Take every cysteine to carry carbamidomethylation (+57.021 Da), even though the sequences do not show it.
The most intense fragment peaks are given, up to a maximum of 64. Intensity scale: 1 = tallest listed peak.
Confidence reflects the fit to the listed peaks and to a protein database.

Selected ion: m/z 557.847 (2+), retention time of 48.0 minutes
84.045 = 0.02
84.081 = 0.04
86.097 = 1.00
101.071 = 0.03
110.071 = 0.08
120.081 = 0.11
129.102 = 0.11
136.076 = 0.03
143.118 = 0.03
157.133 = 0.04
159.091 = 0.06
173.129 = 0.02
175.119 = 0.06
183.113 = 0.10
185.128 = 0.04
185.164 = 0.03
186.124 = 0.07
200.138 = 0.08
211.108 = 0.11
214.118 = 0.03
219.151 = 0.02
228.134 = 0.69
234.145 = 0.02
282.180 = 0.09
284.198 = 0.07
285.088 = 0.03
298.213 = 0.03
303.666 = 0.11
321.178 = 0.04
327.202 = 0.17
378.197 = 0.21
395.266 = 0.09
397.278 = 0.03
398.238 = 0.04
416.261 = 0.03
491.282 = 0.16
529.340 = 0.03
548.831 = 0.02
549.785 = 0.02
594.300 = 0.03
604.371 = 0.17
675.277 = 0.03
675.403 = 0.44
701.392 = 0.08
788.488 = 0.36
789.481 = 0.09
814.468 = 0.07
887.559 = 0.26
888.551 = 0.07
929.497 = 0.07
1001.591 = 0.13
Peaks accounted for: imm K-NH3 = 84.081, imm L/I = 86.097, y1-H2O = 129.102, internal LA-CO = 157.133, internal LA = 185.128, internal NV-CO = 186.124, a2 = 200.138, b2-NH3 = 211.108, internal NV = 214.118, b2 = 228.134, y2 = 234.145, internal VLA = 284.198, internal LAL = 298.213, y3 = 321.178, b3 = 327.202, y4 = 378.197, internal VLAL = 397.278, internal NVLA = 398.238, y5 = 491.282, y6 = 604.371, y7 = 675.403, y8 = 788.488, y9 = 887.559, y10 = 1001.591
Peptide: INVLALIGSSK
Estimated confidence: 0.99
PTMs: none
Chemical formula: C50H91N13O15
Intensity explained: 75%
Cleavages seen: 9 of 10
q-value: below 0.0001
Order taken from the database: S10-K11

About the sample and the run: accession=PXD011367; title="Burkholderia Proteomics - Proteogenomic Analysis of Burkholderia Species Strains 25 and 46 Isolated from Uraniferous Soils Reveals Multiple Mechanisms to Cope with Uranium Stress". The biological source of the sample is Burkholderia sp. H5.7(2011). Sample conditions: strain: SRS-46; genome: SAMN08567954; material: cells; treatment: uranyl nitrate; dose: 1000 µM uranium; time: 1 day; medium: 4 M medium with 0.04% yeast extract. Digest: trypsin. Spectra from Q Exactive.